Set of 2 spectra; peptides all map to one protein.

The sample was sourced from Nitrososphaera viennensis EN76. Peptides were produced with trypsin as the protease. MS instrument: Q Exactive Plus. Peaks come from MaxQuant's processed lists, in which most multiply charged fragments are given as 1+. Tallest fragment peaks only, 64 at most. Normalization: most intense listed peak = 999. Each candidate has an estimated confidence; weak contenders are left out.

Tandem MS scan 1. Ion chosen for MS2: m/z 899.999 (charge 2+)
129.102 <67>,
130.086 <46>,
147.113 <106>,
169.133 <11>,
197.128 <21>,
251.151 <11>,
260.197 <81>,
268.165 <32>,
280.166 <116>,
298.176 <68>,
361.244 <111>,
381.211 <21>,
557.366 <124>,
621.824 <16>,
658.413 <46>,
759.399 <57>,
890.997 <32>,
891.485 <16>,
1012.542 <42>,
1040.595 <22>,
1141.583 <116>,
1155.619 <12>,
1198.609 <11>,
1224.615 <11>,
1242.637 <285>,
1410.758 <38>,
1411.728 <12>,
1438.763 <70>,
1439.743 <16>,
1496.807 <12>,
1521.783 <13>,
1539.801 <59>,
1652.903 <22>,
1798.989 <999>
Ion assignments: 147.113 y1 +K; 260.197 y2 +I; 361.244 y3 +T; 557.366 y5 +PV; 658.413 y6 +T; 1040.595 y10; 1155.619 y11 +D; 759.399 b7; 1012.542 b10 +GPV; 1141.583 b11 +E; 1242.637 b12 +T; 621.824 b12++; 1438.763 b14 +PV; 1539.801 b15 +T; 129.102 y1-H2O; 130.086 y1-NH3; 1496.807 y14-NH3; 268.165 b3-H2O; 1224.615 b12-H2O; 1521.783 b15-H2O; 1410.758 a14; 890.997 parent-H2O++; 891.485 parent-NH3++; 1798.989 parent; 169.133 PV-CO internal; 197.128 PV internal; 280.166 TPV-H2O internal; 298.176 TPV internal
Possible sequences:
* ATITTRDGPVETPVTIK (very high, 99%)

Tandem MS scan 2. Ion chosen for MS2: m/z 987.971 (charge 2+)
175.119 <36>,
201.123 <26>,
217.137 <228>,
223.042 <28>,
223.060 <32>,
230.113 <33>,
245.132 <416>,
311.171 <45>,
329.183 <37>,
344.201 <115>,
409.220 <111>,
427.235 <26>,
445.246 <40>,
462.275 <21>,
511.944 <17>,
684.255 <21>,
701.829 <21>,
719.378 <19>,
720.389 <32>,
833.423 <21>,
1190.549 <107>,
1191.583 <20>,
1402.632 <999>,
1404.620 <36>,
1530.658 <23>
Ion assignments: 175.119 y1 +R; 409.220 y3 +SF; 719.378 y6 +PNV; 833.423 y7 +N; 1190.549 y11; 1402.632 y13 +PD; 701.829 y13++; 245.132 b2 +MI; 344.201 b3 +V; 445.246 b4 +T; 427.235 b4-H2O; 217.137 a2; 201.123 VT internal; 230.113 TQ internal; 311.171 PNV internal; 329.183 VTQ internal
Possible sequences:
* MIVTQPDGGNENPNVSFR (very high, 99%)

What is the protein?
Uncharacterized protein (NVIE_011380, A0A060HFH9).

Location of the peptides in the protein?
MIVTQPDGGNENPNVSFR (84-101), ATITTRDGPVETPVTIK (140-156).

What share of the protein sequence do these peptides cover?
Coverage: 35 of 192 residues, 18%.